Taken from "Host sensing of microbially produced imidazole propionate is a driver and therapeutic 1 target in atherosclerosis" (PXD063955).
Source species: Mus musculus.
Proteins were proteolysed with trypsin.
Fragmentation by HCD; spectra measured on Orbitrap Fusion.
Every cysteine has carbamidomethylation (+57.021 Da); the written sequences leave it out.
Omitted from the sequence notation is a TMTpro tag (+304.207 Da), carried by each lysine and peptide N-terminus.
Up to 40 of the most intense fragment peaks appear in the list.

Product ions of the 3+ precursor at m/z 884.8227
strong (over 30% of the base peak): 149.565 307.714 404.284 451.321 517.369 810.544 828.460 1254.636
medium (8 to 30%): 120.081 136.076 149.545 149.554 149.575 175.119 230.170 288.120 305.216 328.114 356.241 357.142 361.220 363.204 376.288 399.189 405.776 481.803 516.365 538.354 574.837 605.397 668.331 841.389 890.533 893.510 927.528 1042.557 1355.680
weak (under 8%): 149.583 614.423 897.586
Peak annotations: 175.119 [y1], 361.220 [y3], 828.460 [y8], 927.528 [y9], 1042.557 [y10], 1254.636 [y12], 1355.680 [y13], 404.284 [b1], 517.369 [b2], 614.423 [b3], 810.544 [b5], 376.288 [a1], 288.120 [TEG internal], 328.114 [PDD internal], 305.216 [intact tag]
Putative peptide: VLPPVSTEGLTPDDVPALADSVR (high, 99%)
Modifications: only the fixed ones
Molecular formula: C111[13C]7H195N27[15N]2O39
Calculated mass: 2651.4343 Da
Precursor error: +4.5 ppm
Explained intensity: 54%
Bond coverage: 11 of 22
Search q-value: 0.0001
Observed mass: 2651.446 Da
Residues the ladder does not order: P4-V5, S6-L10, P12-D13, P16-D20, S21-V22